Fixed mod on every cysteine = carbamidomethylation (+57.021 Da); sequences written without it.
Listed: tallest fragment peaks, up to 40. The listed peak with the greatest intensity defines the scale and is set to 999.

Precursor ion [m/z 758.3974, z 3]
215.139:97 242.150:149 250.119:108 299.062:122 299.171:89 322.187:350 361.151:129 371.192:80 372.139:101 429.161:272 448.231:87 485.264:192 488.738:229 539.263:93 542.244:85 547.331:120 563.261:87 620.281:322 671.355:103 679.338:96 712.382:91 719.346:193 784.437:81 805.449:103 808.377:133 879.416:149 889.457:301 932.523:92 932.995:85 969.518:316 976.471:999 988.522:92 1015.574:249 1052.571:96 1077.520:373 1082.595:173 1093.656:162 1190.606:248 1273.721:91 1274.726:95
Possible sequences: {"VGCLQLINALITPAEELDFR via the M+1 peak": "90%"}
Calculated monoisotopic mass: 2271.1933 Da
Share of listed intensity explained: 52%
Taxon: Homo sapiens
Measured neutral mass: 2272.170 Da (M+1 peak)
Residues the ladder does not order: V1-L6, N8-A9, E16-D18, F19-R20
Assigned peaks: [(976.471, "y8"), (1077.520, "y9"), (322.187, "y2"), (969.518, "b9"), (1190.606, "y10"), (488.738, "y8++"), (1082.595, "b10"), (242.150, "int. LQ"), (879.416, "y7"), (808.377, "y6"), (671.355, "b6"), (215.139, "int. IT"), (679.338, "y5"), (539.263, "y9++"), (299.171, "int. INA"), (784.437, "b7")]

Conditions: Species sampled: Homo sapiens. Experimental condition: run type: fraction series; material: cell lysate tryptic digest; method: 2D SCX-RP UHPLC-MS/MS, long gradients; fraction: SCX 20 mM salt step. The proteins underwent trypsin digestion. Fragmentation was done with HCD.